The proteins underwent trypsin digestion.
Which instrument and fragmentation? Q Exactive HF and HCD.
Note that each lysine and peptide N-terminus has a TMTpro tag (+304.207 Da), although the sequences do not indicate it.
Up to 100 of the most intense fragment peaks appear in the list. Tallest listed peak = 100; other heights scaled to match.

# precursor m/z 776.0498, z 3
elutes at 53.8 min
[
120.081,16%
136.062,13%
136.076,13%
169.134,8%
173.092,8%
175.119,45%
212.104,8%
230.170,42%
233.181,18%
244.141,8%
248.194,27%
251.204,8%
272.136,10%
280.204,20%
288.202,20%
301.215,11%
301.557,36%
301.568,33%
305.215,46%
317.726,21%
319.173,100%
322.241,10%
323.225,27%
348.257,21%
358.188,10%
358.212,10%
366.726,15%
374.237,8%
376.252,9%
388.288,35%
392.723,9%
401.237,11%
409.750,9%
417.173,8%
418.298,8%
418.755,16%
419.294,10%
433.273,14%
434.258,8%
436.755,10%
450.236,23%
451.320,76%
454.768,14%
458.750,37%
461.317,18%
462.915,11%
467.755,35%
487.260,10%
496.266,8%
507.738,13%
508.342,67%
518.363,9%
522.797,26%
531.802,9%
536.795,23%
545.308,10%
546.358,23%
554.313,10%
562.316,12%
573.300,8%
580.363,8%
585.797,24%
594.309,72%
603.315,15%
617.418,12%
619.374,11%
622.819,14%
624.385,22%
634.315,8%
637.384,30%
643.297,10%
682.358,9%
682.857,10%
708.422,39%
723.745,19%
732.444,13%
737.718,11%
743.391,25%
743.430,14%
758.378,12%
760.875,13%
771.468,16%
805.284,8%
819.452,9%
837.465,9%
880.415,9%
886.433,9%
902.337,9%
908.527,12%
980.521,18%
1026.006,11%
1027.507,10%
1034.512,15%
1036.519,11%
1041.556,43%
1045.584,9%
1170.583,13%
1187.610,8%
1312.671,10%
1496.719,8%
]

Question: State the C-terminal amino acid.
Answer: K, lysine.

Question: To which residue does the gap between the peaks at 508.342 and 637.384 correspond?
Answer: Measured gap 129.042 versus residue mass 129.043: a match to glutamate (E).

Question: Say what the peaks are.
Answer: y1 +K at 451.320 | y2 +G at 508.342 | y3 +E at 637.384 | y4 +A at 708.422 | y5 +E at 837.465 | y7 +GF at 1041.556 | y10 +GVD at 1312.671 | b1 +R at 461.317 | b2 +R at 617.418 | b3 +D at 732.444 | b3++ at 366.726 | b5++ +S(ph)D at 507.738 | b8++ +GVD at 643.297 | y3-H2O at 619.374 | y5-H2O at 819.452 | y12-H3PO4 at 1496.719 | b3-NH3++ at 358.212 | b4-H3PO4++ at 401.237 | b5-H3PO4++ at 458.750 | b6-H3PO4++ at 487.260 | b7-H3PO4++ at 536.795 | b8-H3PO4 at 1187.610 | b8-H3PO4++ at 594.309 | b9-H3PO4++ at 622.819 | b11-H3PO4++ at 760.875 | p-H3PO4+++ at 743.391 | F immonium at 120.081 | intact tag at 305.215

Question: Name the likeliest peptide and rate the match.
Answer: RRDS(ph)DGVDGFEAEGK
Certainty: 99%

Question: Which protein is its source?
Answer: Zinc finger RNA-binding protein (Zfr, O88532), residues 1051 to 1065.

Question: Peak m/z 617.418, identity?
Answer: The identity of the m/z 617.418 peak is b2: the first 2 residues (RR), charge 1+.

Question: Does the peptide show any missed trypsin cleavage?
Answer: Missed cleavage count: 2; located after R1 and R2.

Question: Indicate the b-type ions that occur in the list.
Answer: b1, b2, b3, b5 and b8.